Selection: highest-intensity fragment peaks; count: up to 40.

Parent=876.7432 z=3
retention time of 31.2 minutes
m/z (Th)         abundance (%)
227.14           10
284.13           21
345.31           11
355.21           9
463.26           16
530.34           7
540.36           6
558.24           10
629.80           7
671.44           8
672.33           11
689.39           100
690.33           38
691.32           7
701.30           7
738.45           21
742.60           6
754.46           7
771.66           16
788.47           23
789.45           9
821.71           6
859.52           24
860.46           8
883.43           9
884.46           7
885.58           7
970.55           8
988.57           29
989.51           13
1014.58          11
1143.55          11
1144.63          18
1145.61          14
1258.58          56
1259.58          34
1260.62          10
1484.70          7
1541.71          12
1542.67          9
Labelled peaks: 463.26 is y4 | 689.39 is y6 +PE | 788.47 is y7 +V | 859.52 is y8 +A | 988.57 is y9 +E | 1144.63 is y11 +GV | 558.24 is b5 | 754.46 is b7 +PV | 883.43 is b8 +E | 1014.58 is b9 +M | 1143.55 is b10 +E | 1258.58 is b11 +D | 629.80 is b11 2+ | 1484.70 is b13 +PE | 1541.71 is b14 +G | 771.66 is b14 2+ | 671.44 is y6-H2O | 672.33 is y6-NH3 | 540.36 is b5-H2O | 530.34 is a5 | 345.31 is y6 2+ or y3-NH3 | 690.33 is y6 isotope | 789.45 is y7 isotope | 860.46 is y8 isotope | 989.51 is y9 isotope | 1145.61 is y11 isotope | 1259.58 is b11 isotope | 1542.67 is b14 isotope
Proposed sequence: LGYSHPVEMEDPEGVEAVPETNTK 0.99
Mods: none | Molecular formula: C113H174N28O42S | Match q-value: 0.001 | Cleavage: one end was not made by the enzyme

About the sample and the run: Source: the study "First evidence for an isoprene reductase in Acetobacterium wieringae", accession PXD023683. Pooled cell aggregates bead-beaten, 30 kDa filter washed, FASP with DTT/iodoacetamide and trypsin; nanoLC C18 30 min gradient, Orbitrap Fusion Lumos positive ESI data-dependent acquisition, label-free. The sample: organism: enrichment culture (Acetobacterium wieringae and Comamonas sp.); material: cells; medium: H2/bicarbonate minimal medium; treatment: isoprene; time: 10 days. For digestion, trypsin was used. Recorded with HCD fragmentation (instrument: Orbitrap Fusion Lumos). Fragments were measured at unit resolution, so match them within 0.5 m/z.